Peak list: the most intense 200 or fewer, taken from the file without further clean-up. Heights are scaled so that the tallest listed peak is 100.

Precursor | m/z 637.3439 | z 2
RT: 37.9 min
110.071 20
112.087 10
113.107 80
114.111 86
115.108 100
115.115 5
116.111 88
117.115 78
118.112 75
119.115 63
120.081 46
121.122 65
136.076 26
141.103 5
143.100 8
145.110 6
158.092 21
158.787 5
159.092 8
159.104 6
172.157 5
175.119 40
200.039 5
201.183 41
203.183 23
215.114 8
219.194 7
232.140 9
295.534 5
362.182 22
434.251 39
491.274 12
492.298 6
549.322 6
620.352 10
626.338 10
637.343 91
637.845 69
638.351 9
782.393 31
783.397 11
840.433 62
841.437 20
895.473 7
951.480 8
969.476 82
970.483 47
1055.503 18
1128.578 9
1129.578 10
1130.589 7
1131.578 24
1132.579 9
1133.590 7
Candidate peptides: {"[+304.2054]-EGYAGLFGR": "secure"}
Elemental formula: C51[13C]7H88N15[15N]O16 | Theoretical neutral mass: 1272.6769 Da | Error: -2.9 ppm | Share of listed intensity explained: 74% | Backbone bonds with an ion: 8 of 8 | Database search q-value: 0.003 | Protein: Mitochondrial carrier protein (PCOR1329_LOCUS81173, A0ABN9Y2V0) | Neutral mass: 1272.673 Da
Peaks accounted for: 175.119 = y1, 232.140 = y2, 492.298 = y4, 549.322 = y5, 620.352 = y6, 840.433 = y8, 434.251 = b1, 491.274 = b2, 782.393 = b5, 895.473 = b6, 158.092 = y1-17, 215.114 = y2-17, 362.182 = y3-17, 626.338 = a3, 637.343 = parent^2, 112.087 = imm R-17, 136.076 = imm Y, 113.107 = reporter ion, 114.111 = reporter ion, 115.108 = reporter ion, 115.115 = reporter ion, 116.111 = reporter ion, 117.115 = reporter ion, 118.112 = reporter ion, 119.115 = reporter ion, 121.122 = reporter ion, 637.845 = parent^2 M+1, 638.351 = parent^2 M+2, 783.397 = b5 M+1, 841.437 = y8 M+1

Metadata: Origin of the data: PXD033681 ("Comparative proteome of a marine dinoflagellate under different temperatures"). The biological material was derived from Prorocentrum donghaiense. The study asks how temperature changes the proteome of the marine dinoflagellate Prorocentrum donghaiense. Cultures were acclimated semi-continuously at 19, 22, 25 and 28 °C, and two biological replicates per temperature were combined in one iTRAQ 8-plex set that was fractionated before LC-MS/MS. Experimental condition: material: cells; medium: K medium in filtered seawater (30 psu); itraq mix: 19, 22, 25 and 28 °C, two biological replicates each. Proteins were subjected to digestion with trypsin. Acquired on Q Exactive with HCD.